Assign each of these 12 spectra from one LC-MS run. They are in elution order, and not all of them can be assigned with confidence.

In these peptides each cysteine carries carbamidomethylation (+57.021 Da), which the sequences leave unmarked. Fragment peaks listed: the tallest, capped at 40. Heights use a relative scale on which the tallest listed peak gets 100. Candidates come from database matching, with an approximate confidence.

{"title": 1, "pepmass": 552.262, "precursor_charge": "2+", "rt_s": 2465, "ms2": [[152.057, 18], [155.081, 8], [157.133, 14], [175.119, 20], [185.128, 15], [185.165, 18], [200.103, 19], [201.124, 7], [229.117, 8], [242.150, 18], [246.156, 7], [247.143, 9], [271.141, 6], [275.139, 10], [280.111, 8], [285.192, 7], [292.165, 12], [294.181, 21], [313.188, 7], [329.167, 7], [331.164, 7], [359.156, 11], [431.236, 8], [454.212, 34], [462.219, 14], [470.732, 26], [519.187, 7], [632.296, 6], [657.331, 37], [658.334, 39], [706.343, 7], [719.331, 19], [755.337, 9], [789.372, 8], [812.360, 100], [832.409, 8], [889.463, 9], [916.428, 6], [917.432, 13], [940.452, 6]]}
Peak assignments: {"y2": 294.181, "y3": 454.212, "y6": 755.337, "y7": 812.360, "y8": 940.452, "y8^2": 470.732, "b2": 292.165, "y8-17^2": 462.219, "b2-17": 275.139, "GSDV internal": 359.156}
Interpretation: YKGSDVCFK 99%
Probable co-eluting peptide: LAGAMPEGQAR/2 at m/z 550.78, with y1 175.119, b2 185.128, b3 242.150, y2 246.156, b4 313.188, y4 431.236, y6 657.331, y9 916.428

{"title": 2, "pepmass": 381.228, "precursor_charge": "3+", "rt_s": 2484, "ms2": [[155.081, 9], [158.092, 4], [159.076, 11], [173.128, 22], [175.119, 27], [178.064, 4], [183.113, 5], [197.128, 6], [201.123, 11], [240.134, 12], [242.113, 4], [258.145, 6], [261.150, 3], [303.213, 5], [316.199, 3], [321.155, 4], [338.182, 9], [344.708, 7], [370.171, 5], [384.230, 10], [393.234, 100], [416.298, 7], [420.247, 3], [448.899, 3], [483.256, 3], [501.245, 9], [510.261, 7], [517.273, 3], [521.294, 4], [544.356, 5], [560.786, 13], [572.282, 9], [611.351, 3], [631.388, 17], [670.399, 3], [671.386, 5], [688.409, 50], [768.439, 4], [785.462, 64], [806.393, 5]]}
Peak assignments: {"y1": 175.119, "y2": 303.213, "y3": 416.298, "y4": 544.356, "y5": 631.388, "y5^2": 316.199, "y6": 688.409, "y6^2": 344.708, "y7": 785.462, "y7^2": 393.234, "b2": 201.123, "b3": 258.145, "y1-17": 158.092, "y6-18": 670.399, "y6-17": 671.386, "y7-17": 768.439, "y7-18^2": 384.230, "b2-18": 183.113, "b3-18": 240.134, "a2": 173.128, "PG internal": 155.081, "TG internal": 159.076, "VP internal": 197.128, "PGS internal": 242.113, "PGSQ internal": 370.171, "PGSQL internal": 483.256, "PGSQLK internal": 611.351}
Interpretation: VTGVPGSQLKR 99%

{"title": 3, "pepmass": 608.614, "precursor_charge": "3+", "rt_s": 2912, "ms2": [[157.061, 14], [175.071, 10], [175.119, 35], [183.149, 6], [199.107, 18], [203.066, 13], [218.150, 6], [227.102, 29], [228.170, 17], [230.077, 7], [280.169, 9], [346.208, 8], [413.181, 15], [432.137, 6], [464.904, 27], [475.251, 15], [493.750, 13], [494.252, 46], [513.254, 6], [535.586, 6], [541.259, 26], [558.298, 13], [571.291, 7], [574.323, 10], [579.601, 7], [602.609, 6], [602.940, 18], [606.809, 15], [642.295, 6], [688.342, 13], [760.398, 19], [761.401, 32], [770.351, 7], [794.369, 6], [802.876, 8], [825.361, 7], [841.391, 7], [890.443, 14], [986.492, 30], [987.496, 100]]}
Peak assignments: {"y1": 175.119, "y4^2": 280.169, "y13^3": 541.259, "y14^3": 579.601, "b2": 203.066, "b4": 432.137, "b14^2": 825.361, "y9-17^2": 571.291, "y10-17^2": 606.809, "y11-17^2": 688.342, "y13-17^2": 802.876, "a2": 175.071, "precursor-18^3": 602.609, "precursor-17^3": 602.940}
Interpretation: SDNDYAQAERDRIDR 90%
Probable co-eluting peptide: VKPEWVEQAK/2 at m/z 607.33, with y2 218.150, b2 228.170, y3 346.208, y4 475.251, y5 574.323, y6 760.398, y8 986.492

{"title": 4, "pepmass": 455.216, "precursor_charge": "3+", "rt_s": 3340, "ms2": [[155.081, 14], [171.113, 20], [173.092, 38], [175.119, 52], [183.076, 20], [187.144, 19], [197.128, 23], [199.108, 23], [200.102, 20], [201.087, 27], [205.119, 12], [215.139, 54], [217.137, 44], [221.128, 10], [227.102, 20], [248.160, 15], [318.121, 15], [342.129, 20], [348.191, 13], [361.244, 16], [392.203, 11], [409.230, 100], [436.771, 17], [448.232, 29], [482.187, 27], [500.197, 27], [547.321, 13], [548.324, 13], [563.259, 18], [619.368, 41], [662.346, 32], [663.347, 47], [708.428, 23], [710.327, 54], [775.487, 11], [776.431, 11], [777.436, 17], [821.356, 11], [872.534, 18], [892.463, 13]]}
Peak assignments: {"y1": 175.119, "b6^2": 318.121, "b4-18^2": 183.076}
Interpretation: HMGGHDWLSPAR 60%

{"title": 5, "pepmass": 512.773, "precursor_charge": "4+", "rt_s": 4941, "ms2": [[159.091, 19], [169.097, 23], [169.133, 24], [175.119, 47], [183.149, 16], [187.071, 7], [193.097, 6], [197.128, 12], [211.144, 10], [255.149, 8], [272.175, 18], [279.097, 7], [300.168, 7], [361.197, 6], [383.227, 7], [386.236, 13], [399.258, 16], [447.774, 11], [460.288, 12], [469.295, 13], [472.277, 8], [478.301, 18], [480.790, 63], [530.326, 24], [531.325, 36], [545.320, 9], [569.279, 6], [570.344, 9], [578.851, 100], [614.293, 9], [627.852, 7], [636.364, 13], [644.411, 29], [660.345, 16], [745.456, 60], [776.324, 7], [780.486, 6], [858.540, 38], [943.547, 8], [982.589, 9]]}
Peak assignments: {"y1": 175.119, "y7^2": 399.258, "y8^2": 480.790, "y9^2": 530.326, "y10^2": 578.851, "y10^3": 386.236, "y11^2": 636.364, "b2": 300.168, "b6": 614.293, "y7-17": 780.486, "y8-17": 943.547, "y8-17^2": 472.277, "y11-17^2": 627.852, "a2": 272.175, "PV-28 internal": 169.133, "PL-28 internal": 183.149, "AD internal": 187.071, "PV internal": 197.128, "PL internal": 211.144, "YD internal": 279.097, "imm W": 159.091}
Interpretation: WLADAGYDPVYGARPLKR 90%

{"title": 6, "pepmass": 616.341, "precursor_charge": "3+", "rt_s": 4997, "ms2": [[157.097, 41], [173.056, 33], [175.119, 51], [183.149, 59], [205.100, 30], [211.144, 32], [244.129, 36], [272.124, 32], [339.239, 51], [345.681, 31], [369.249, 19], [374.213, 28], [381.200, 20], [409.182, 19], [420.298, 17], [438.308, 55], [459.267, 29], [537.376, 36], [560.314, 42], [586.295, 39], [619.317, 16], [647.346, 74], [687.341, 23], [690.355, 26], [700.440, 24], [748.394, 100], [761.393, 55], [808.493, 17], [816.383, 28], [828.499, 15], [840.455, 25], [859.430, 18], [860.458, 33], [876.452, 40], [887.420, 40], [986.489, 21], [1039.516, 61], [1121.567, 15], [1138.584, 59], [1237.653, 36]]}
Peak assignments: {"y1": 175.119, "y4": 459.267, "y5": 560.314, "y6": 647.346, "y7": 748.394, "y8": 876.452, "y9": 1039.516, "y10": 1138.584, "y11": 1237.653, "b2": 173.056, "b3": 272.124, "b8": 808.493, "y8-17": 859.430, "y10-17": 1121.567, "a3": 244.129, "GV internal": 157.097, "PL-28 internal": 183.149, "PL internal": 211.144, "PLK internal": 339.239, "VPLK internal": 438.308, "PLKVV internal": 537.376, "PLKVVY internal": 700.440}
Interpretation: DGVPLKVVYQTSTNAVR 99%
Probable co-eluting peptide: HVGDPIAAVVAETPDQAR/3 at m/z 615.99, with y3 374.213, b4 409.182, y5 586.295, b6 619.317, y6 687.341, b7 690.355, b8 761.393, y7 816.383, b9 860.458, y8 887.420, y9 986.489

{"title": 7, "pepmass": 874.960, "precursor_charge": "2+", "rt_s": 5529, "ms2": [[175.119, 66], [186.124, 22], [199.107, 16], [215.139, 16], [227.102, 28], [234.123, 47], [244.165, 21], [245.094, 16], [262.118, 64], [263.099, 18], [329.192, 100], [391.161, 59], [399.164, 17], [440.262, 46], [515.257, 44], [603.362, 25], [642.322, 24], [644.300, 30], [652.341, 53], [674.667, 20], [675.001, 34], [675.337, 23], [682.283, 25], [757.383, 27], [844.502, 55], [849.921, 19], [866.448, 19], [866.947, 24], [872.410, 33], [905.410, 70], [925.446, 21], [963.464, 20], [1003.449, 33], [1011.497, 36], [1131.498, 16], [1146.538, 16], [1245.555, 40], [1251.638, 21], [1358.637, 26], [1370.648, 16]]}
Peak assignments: {"y1": 175.119, "y5": 603.362, "y7": 844.502, "y10": 1251.638, "b7": 905.410, "a2": 186.124, "precursor-17^2": 866.448, "precursor-17^2 M+1": 866.947}
Interpretation: NVQRYEDQLPLFAR 90%
Probable co-eluting peptide: NFELNQMDIEGEPGR/2 at m/z 874.90, with b2 262.118, y3 329.192, b3 391.161, y5 515.257, y6 644.300, y7 757.383, y8 872.410, y9 1003.449, y11 1245.555, y12 1358.637

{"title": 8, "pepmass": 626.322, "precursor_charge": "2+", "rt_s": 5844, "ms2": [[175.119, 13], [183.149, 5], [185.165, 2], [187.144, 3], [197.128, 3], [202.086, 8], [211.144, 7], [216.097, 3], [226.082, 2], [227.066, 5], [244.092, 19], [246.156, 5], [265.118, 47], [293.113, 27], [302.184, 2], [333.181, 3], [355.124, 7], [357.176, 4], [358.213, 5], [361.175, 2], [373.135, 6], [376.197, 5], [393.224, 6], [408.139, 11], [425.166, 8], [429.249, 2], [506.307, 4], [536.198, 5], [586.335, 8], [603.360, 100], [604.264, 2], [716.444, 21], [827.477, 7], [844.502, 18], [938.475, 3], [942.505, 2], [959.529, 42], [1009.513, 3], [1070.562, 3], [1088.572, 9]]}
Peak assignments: {"y1": 175.119, "y2": 246.156, "y3": 393.224, "y4": 506.307, "y5": 603.360, "y5^2": 302.184, "y6": 716.444, "y7": 844.502, "y8": 959.529, "y9": 1088.572, "b2": 293.113, "b3": 408.139, "b4": 536.198, "y3-17": 376.197, "y5-17": 586.335, "y7-17": 827.477, "y8-17": 942.505, "y9-18": 1070.562, "a2": 265.118, "LP-28 internal": 183.149, "LP internal": 211.144, "DQ-28 internal": 216.097, "DQ internal": 244.092, "EDQ-18 internal": 355.124, "DQL internal": 357.176, "PLF internal": 358.213, "EDQ internal": 373.135, "PLFA internal": 429.249}
Interpretation: YEDQLPLFAR 99%

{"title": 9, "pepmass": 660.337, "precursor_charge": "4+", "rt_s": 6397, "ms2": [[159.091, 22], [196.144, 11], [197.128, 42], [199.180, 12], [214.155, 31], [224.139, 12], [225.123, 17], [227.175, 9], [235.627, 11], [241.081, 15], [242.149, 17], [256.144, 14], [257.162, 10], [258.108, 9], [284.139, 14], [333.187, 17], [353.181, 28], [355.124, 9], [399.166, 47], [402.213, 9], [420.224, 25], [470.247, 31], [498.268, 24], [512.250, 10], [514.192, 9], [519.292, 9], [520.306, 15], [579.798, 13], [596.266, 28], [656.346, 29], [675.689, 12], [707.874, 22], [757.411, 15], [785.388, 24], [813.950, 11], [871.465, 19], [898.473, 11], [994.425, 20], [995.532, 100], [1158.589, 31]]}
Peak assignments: {"y3": 333.187, "y4": 470.247, "y4^2": 235.627, "y6": 656.346, "y7": 785.388, "y8": 898.473, "y9": 995.532, "y9^2": 498.268, "y10": 1158.589, "y10^2": 579.798, "y13^2": 707.874, "y14^2": 757.411, "y15^2": 813.950, "y16^2": 871.465, "y18^3": 675.689, "b2": 242.149, "b2-18": 224.139, "b2-17": 225.123, "b3-17": 353.181, "b5-18": 596.266, "b8-18": 994.425, "a2": 214.155, "PW-28 internal": 256.144, "GAK internal": 257.162, "QE internal": 258.108, "PW internal": 284.139, "DPW internal": 399.166, "GAKY internal": 420.224, "PWDL internal": 512.250, "DPWD internal": 514.192, "imm W": 159.091}
Interpretation: QLQEDPWDLVGAKYPLESVHTGR 99%

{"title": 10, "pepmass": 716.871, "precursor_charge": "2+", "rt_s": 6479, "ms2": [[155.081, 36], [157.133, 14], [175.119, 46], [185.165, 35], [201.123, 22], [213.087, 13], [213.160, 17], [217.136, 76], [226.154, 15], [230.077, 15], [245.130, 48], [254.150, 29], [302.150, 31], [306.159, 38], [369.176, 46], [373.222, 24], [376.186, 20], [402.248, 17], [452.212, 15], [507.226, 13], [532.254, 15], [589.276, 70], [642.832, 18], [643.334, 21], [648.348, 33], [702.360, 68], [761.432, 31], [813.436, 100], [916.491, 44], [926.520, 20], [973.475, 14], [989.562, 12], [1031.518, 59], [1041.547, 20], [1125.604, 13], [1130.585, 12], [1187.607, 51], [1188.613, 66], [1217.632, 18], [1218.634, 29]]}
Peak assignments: {"y1": 175.119, "y2": 306.159, "y4": 532.254, "y5": 589.276, "y6": 702.360, "y8": 916.491, "y9": 1031.518, "y10": 1130.585, "y11": 1187.607, "y12^2": 642.832, "b2": 245.130, "b3": 302.150, "a2": 217.136, "PG internal": 155.081, "PGV internal": 254.150, "PGVD internal": 369.176, "y12^2 M+1": 643.334, "y11 M+1": 1188.613}
Interpretation: FPGVDTILGPEMR selected as M+1 90%

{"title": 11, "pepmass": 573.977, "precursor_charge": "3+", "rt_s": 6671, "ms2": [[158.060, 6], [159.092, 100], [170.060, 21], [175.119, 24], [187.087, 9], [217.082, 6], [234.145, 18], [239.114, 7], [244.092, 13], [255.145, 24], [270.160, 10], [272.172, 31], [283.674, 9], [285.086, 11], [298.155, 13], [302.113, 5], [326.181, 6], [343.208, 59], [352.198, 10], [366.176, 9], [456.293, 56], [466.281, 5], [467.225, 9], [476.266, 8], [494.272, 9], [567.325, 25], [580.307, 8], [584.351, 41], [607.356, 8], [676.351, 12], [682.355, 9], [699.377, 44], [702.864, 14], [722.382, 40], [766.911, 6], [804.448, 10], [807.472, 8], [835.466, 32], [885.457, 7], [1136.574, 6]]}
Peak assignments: {"y1": 175.119, "y2": 272.172, "y3": 343.208, "y4": 456.293, "y5": 584.351, "y6": 699.377, "y7": 885.457, "y11^2": 682.355, "b5": 494.272, "b6": 607.356, "b7": 722.382, "b8": 835.466, "b10": 1136.574, "y2-17": 255.145, "y3-17": 326.181, "y5-17": 567.325, "b5-18": 476.266, "a8": 807.472, "TH internal": 239.114, "DQ internal": 244.092, "WD internal": 302.113, "LTH internal": 352.198, "HLD internal": 366.176, "THLD internal": 467.225, "imm W": 159.092}
Interpretation: AALTHLDLWDQLAPR 99%

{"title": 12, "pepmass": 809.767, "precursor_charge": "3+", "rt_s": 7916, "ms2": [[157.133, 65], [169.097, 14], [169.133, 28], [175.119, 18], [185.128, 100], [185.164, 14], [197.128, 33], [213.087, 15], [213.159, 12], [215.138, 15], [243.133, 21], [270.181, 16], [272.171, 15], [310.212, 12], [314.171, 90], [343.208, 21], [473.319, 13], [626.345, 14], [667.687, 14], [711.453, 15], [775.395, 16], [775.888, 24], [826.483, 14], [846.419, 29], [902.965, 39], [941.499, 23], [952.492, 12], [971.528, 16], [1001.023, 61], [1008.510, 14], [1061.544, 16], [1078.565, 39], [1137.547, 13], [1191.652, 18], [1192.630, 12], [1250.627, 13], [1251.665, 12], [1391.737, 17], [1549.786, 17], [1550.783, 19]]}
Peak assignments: {"y1": 175.119, "y2": 272.171, "y3": 343.208, "y7": 711.453, "y8": 826.483, "y9": 941.499, "y10": 1078.565, "y11": 1191.652, "y13": 1391.737, "y16^2": 846.419, "y17^2": 902.965, "y18^2": 952.492, "y19^2": 1001.023, "b2": 185.128, "b3": 314.171, "y10-17": 1061.544, "a2": 157.133, "AP internal": 169.097, "PV-28 internal": 169.133, "VL-28 internal": 185.164, "PV internal": 197.128, "VL internal": 213.159, "LE-28 internal": 215.138, "LE internal": 243.133, "VLG internal": 270.181, "LPV internal": 310.212}
Interpretation: ALELPVLGNEEALHDDLAALAPR 99%

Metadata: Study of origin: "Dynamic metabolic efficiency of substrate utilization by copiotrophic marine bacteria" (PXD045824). Organisms in this study: Alteromonas macleodii and Ruegeria pomeroyi DSS-3. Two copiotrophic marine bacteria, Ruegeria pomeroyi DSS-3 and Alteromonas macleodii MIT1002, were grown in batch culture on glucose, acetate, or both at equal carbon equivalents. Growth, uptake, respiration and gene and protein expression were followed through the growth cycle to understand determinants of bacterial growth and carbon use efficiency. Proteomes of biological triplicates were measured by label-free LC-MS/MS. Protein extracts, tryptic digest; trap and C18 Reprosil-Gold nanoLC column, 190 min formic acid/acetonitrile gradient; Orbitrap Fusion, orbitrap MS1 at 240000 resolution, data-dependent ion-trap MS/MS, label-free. Experimental condition: strain: DSS-3; material: cells; medium: glucose + acetate. The proteins underwent trypsin digestion. Instrument for these spectra: Orbitrap Fusion.